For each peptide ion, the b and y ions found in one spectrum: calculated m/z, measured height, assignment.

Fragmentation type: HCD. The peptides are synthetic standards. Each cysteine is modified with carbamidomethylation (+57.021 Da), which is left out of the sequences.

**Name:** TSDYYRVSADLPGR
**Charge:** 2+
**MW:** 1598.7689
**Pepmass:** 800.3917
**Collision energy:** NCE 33
175.12/1152 y1
189.09/167 b2
232.14/135 y2
304.11/672 b3
329.19/1533 y3
442.28/10000 y4
467.18/319 b4
557.30/200 y5
567.31/94 y10++
628.34/231 y6
630.24/134 b5
648.84/5059 y11++
706.35/181 y12++
715.37/1133 y7
749.87/139 y13++
786.34/511 b6
814.44/1141 y8
972.44/144 b8
1158.51/8159 b10
1271.59/1436 b11
1425.66/402 b13
//

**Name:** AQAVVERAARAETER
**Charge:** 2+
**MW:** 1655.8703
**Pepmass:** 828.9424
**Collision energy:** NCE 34
175.12/10000 y1
200.10/3389 b2
271.14/4695 b3
304.16/534 y2
370.21/1558 b4
405.21/2484 y3
452.24/520 y8++
469.28/314 b5
526.80/807 b10++
530.29/2612 y9++
534.25/442 y4
594.81/204 y10++
598.32/139 b6
605.29/1346 y5
626.84/1449 b12++
644.34/188 y11++
677.37/700 b13++
693.88/150 y12++
729.39/975 y13++
741.89/7300 b14++
754.42/956 b7
825.46/401 b8
832.43/172 y7
896.49/414 b9
903.46/500 y8
1052.60/355 b10
1123.63/278 b11
1252.68/473 b12
1353.72/230 b13
1482.77/1316 b14
//

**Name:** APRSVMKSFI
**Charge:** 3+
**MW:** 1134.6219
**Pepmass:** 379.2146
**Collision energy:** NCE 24
132.10/2391 y1
279.17/384 y2
429.24/516 b8++
484.27/1111 y8++
494.30/869 y4
502.77/2207 b9++
511.30/1316 b5
532.80/10000 y9++
625.34/1958 y5
642.34/524 b6
770.43/482 b7
//